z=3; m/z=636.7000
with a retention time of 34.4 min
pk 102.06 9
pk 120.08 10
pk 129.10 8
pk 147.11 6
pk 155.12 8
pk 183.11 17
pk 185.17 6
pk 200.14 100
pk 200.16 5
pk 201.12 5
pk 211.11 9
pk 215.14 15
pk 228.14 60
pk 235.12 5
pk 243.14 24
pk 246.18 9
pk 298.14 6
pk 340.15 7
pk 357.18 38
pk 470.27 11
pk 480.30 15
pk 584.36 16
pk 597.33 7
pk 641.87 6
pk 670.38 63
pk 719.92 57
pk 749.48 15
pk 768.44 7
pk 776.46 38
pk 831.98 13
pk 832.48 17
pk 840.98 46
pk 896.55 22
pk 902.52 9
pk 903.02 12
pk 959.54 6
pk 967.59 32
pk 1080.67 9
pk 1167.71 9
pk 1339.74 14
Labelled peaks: 147.11 = y1, 246.18 = y2, 480.30 = y4, 749.48 = y6, 896.55 = y7, 967.59 = y8, 1080.67 = y9, 1167.71 = y10, 584.36 = y10(2+), 641.87 = y11(2+), 1339.74 = y12, 670.38 = y12(2+), 719.92 = y13(2+), 776.46 = y14(2+), 840.98 = y15(2+), 228.14 = b2, 357.18 = b3, 470.27 = b4, 129.10 = y1-H2O, 831.98 = y15-H2O(2+), 211.11 = b2-NH3, 340.15 = b3-NH3, 200.14 = a2, 183.11 = internal SL-H2O, 201.12 = internal SL, 215.14 = internal LE-CO, 235.12 = internal PH, 243.14 = internal LE, 102.06 = E immonium, 120.08 = F immonium, 832.48 = y15-H2O(2+) M+1
Best match: NLELVGDSLAFLRPHVK 99%
Modifications: none
Intensity explained: 91%
Bond coverage: 13 of 16
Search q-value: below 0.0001
Observed mass: 1907.078 Da
Order not shown by the fragments: N1-L2, L12-R13, P14-H15

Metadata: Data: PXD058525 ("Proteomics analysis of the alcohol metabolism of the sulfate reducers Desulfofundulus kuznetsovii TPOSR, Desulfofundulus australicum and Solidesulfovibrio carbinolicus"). Sample conditions: material: cells; genotype: wild type; treatment: electron donor: ethanol; dose: 20 mM; medium: sulfate basal medium with cobalt and vitamin B12; time: mid-exponential phase. Enzyme used for proteolysis: trypsin. The instrument in this experiment was Orbitrap Exploris 480; ions were fragmented by HCD.